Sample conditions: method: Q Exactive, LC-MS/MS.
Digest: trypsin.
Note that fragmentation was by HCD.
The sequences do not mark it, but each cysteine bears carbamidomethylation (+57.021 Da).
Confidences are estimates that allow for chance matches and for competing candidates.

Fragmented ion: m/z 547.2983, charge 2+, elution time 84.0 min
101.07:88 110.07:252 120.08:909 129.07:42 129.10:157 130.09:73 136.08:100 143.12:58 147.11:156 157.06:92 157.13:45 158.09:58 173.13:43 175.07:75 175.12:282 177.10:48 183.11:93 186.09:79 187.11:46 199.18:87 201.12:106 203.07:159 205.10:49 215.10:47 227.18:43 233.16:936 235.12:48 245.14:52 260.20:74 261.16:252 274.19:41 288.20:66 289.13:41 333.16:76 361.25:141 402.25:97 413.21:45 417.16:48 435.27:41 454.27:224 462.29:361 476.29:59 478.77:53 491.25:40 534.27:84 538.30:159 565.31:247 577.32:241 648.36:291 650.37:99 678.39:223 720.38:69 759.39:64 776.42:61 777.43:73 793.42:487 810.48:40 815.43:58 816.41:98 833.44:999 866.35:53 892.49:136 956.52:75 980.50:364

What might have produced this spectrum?
IFGQAN[Deamidated]TTLK (0.99)

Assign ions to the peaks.
- 101.07: immonium Q
- 120.08: immonium F
- 129.10: y1-H2O
- 130.09: y1-NH3
- 147.11: y1
- 158.09: internal GQ-CO
- 177.10: internal FG-CO
- 186.09: internal GQ
- 205.10: internal FG
- 233.16: a2
- 260.20: y2
- 261.16: b2
- 333.16: internal FGQ
- 361.25: y3
- 462.29: y4
- 577.32: y5
- 648.36: y6
- 759.39: y7-NH3
- 776.42: y7
- 815.43: y8-H2O
- 816.41: y8-NH3
- 833.44: y8
- 980.50: y9

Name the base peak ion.
The identity of the m/z 833.44 peak is y8: the last 8 residues (GQANTTLK), charge 1+.